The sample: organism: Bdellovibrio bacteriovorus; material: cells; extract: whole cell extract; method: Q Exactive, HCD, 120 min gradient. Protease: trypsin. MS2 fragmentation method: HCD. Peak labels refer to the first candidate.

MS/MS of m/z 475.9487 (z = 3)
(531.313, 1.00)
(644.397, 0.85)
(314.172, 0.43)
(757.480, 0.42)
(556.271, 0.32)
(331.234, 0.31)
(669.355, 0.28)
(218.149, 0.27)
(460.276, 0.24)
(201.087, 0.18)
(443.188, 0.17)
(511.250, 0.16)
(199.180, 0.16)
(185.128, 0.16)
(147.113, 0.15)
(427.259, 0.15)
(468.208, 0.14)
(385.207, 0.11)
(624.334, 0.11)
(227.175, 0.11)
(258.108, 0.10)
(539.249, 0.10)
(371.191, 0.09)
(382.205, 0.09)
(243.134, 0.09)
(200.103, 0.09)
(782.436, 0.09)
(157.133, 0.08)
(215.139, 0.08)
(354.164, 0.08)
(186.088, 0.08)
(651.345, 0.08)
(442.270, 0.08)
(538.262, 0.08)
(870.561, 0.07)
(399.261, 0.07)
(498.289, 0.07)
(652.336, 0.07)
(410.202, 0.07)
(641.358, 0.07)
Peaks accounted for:
y(1) +K: 147.113
y(2) +A: 218.149
y(3) +L: 331.234
y(4) +E: 460.276
y(5) +A: 531.313
y(6) +L: 644.397
y(7) +L: 757.480
y(8) +L: 870.561
b(3) +GGA: 186.088
b(5) +QE: 443.188
b(6) +L: 556.271
b(7) +L: 669.355
b(8) +L: 782.436
b(6)-H2O: 538.262
b(6)-NH3: 539.249
b(7)-H2O: 651.345
a(7): 641.358
LA-CO internal: 157.133
LA internal: 185.128
LL-CO internal: 199.180
AQ internal: 200.103
AE internal: 201.087
EL-CO internal: 215.139
LL internal: 227.175
EL internal: 243.134
QE internal: 258.108
LAE internal: 314.172
QEL internal: 371.191
AELA internal: 385.207
Shortlist:
1) GGAQELLLLAELAK (confidence 99%)
Elemental formula: C64H112N16O20
Precursor error: +0.3 ppm
Intensity explained: 85%
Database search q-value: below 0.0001
Precursor neutral mass: 1424.824 Da
Stretches of unproven order: G1-A3, Q4-E5